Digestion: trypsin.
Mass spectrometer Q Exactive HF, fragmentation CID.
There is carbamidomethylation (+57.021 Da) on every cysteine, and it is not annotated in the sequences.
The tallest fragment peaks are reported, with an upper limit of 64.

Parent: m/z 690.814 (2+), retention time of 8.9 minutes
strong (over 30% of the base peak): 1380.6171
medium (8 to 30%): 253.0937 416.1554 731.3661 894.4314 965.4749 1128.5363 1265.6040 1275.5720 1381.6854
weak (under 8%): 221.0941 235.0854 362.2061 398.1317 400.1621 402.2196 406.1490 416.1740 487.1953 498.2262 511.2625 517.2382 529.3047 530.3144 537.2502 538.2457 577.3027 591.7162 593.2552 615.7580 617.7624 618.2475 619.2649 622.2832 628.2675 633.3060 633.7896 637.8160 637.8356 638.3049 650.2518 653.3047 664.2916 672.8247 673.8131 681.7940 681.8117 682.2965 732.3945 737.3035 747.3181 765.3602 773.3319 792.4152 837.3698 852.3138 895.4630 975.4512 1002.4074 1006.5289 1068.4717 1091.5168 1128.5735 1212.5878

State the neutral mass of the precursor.
1379.613 Da, obtained as 2 × (m/z − 1.00728).

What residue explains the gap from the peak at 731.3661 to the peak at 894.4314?
Gap: 163.0653 | Match: tyrosine (Y) | Residue mass: 163.0633

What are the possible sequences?
DHYAYSDRPEK (prob. 99%)

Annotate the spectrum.
y4 529.3047
y6 731.3661
y7 894.4314
y8 965.4749
y9 1128.5363
y10 1265.6040
y10++ 633.3060
b2 253.0937
b3 416.1554
b4 487.1953
b5 650.2518
b6 737.3035
b7 852.3138
b10++ 617.7624
b2-H2O 235.0854
precursor-H2O++ 681.8117
precursor-NH3++ 682.2965
precursor 1380.6171

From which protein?
Protein transport protein Sec16A (Sec16a, E9QAT4), residues 1318 to 1328.

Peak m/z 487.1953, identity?
The signal at m/z 487.1953 corresponds to b4, namely the first 4 residues (DHYA), charge 1+.

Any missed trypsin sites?
None were missed.

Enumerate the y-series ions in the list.
y4, y6, y7, y8, y9 and y10.